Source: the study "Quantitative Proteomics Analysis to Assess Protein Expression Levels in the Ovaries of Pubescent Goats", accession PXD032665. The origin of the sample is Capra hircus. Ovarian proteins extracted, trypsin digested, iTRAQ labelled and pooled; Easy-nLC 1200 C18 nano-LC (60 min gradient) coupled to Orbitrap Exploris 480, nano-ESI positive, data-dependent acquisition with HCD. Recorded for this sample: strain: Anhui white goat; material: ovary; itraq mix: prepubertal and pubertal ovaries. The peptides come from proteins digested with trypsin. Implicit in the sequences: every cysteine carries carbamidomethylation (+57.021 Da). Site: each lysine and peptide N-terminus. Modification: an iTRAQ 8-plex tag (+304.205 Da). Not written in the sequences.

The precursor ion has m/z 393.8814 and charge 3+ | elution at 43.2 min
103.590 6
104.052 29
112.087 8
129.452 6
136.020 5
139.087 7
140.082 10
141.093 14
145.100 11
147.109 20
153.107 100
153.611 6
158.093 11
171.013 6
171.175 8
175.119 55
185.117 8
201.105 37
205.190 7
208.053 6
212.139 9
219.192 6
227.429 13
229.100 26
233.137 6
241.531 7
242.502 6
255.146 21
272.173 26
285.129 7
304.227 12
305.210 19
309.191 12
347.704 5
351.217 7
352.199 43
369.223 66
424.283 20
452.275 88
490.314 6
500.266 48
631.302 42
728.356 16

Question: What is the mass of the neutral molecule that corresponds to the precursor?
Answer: M = (m/z − 1.00728) × 3 = 1178.622 Da.

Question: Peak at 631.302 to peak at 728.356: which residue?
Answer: It works out to 97.054, which fits proline (P) (residue mass 97.053).

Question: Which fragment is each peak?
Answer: [(452.275, "b1"), (369.223, "y3"), (175.119, "y1"), (500.266, "y4"), (352.199, "y3-NH3"), (631.302, "y5"), (201.105, "int(PM-CO)"), (104.052, "imm M"), (272.173, "y2"), (229.100, "int(PM)"), (255.146, "y2-NH3"), (424.283, "a1"), (305.210, "whole tag"), (728.356, "y6"), (158.093, "y1-NH3"), (112.087, "imm R-NH3"), (185.117, "y3 2+")]

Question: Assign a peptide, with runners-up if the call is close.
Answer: FPMMPPR, secure

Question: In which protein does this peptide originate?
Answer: Galectin-3-binding protein (A0A8C2R4B8), residues 348 to 354 (other genes whose proteins hold it: 5).

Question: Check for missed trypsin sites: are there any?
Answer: No missed sites.

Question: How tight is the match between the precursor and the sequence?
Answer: The mass error is -2.0 ppm, as the calculated m/z is 393.8822.